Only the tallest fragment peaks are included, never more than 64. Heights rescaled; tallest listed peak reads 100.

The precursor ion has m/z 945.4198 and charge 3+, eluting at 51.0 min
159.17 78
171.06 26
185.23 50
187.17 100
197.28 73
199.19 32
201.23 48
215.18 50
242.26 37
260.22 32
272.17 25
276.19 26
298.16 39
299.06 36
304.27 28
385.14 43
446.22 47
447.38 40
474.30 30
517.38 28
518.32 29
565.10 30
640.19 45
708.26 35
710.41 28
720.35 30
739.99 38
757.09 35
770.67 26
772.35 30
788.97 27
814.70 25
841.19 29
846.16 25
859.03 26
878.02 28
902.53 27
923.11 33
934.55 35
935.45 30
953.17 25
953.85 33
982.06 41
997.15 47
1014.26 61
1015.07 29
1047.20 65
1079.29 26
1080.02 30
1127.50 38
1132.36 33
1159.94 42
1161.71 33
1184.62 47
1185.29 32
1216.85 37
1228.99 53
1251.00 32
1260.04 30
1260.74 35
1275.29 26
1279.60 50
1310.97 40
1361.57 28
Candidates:
  LTTSDC[+57.0215]EC[+57.0215]LFQ[+0.9840]AEDRDDM[+15.9949]LAWIK - 65%
Explained peaks: immonium W (159.17), a2 (187.17), b2 (215.18), y2-18 (242.26), y2 (260.22), y3 (446.22), y4 (517.38), b5 (518.32), y12^2 (739.99), y14^2 (878.02), y15^2 (934.55), y16^2 (1014.26), y17^2 (1079.29), b19^2 (1159.94), y19^2 (1216.85), y20^2 (1260.04), y21^2 (1310.97), y22^2 (1361.57)

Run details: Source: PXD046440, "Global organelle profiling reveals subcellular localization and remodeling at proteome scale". Organisms in this study: Homo sapiens and Human coronavirus OC43. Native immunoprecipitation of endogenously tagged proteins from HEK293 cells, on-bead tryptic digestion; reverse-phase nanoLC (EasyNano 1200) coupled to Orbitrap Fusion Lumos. The digestion used trypsin. Recorded with HCD fragmentation (instrument: Orbitrap Fusion Lumos). Low-resolution MS/MS; allow 0.5 m/z on fragment masses.